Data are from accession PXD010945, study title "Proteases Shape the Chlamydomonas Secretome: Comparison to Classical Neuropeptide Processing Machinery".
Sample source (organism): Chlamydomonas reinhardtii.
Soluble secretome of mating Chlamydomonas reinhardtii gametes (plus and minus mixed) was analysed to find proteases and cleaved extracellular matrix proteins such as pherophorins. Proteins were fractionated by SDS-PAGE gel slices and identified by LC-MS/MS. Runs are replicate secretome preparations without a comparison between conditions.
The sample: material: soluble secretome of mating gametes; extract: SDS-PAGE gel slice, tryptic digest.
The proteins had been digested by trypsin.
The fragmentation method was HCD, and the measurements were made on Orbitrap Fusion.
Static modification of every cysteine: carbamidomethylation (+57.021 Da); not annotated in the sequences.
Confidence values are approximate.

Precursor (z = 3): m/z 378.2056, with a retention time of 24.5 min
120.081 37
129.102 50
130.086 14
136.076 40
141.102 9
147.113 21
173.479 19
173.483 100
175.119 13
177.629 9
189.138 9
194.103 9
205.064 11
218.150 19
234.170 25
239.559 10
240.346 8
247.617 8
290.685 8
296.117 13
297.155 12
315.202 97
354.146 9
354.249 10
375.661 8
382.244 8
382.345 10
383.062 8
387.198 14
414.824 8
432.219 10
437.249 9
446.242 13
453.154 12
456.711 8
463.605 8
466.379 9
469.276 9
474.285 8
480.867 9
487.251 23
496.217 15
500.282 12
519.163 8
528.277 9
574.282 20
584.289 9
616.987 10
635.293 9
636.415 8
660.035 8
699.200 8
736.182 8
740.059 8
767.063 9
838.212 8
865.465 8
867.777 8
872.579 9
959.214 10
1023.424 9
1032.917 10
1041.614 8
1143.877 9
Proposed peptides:
#1 IKGM[+15.9949]LSGDPAK, probability 0.99
Mods: oxidation on M4 | Elemental formula: C48H85N13O16S | Matched intensity: 29% | Cleavages seen: 6 of 10 | From protein: Radial spoke head protein 9 homolog (RSP9, Q27YU5) | Residues: 108-118 | Organism: Chlamydomonas reinhardtii | Precursor neutral mass: 1131.595 Da
Fragment assignments:
mz,ion
129.102,y1-H2O
130.086,y1-NH3
141.102,b3-H2O^2
147.113,y1
218.150,y2
315.202,y3
382.244,b4-CH4SO
446.242,b4
487.251,y5
574.282,y6